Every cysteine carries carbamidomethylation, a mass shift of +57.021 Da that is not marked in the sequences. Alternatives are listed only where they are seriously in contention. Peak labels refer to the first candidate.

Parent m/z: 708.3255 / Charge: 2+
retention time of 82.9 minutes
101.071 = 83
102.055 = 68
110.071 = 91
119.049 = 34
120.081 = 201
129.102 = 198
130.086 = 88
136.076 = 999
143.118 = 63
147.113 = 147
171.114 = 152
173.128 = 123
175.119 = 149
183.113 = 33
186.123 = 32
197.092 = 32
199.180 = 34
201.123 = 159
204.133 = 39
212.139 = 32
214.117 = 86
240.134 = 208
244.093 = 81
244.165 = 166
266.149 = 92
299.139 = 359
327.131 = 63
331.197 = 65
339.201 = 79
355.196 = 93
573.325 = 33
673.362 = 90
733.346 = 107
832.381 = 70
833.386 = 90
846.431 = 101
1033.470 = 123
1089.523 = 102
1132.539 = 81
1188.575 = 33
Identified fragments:
- 101.071: imm(Q)
- 102.055: imm(E)
- 129.102: y1-H2O
- 130.086: y1-NH3
- 136.076: imm(Y)
- 147.113: y1
- 173.128: internal-SI-CO
- 183.113: internal-SI-H2O
- 201.123: internal-SI
- 244.093: internal-DQ
- 244.165: y2
- 299.139: a2
- 327.131: b2
- 355.196: y3-H2O
- 573.325: y5
- 733.346: y6
- 846.431: y7
- 1089.523: y9
Ranking: {"YYDQLCSIEPK": "90%"}
Formula: C63H94N14O21S
Theoretical neutral mass: 1414.6439 Da
Share of listed intensity explained: 62%
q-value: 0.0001
From protein: Programmed cell death 6-interacting protein (PDCD6IP, H0YU13)
Taxon: Taeniopygia guttata
Neutral mass: 1414.636 Da
Order not shown by the fragments: D3-Q4, S7-E9

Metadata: The sample comes from Taeniopygia guttata. Gonads dounced in RIPA buffer, 150 µg protein run on NuPAGE gel, 4 molecular-weight fractions per sample, in-gel trypsin digestion, StageTip desalting; EASY-nLC 1200 C18 215-min gradient, Q Exactive HF Top20 DDA, MaxQuant LFQ. The sample: run type: fraction series; extract: RIPA buffer protein extract, SDS-PAGE in-gel tryptic digest. Digestion of the proteins employed trypsin. The spectra were recorded with HCD fragmentation.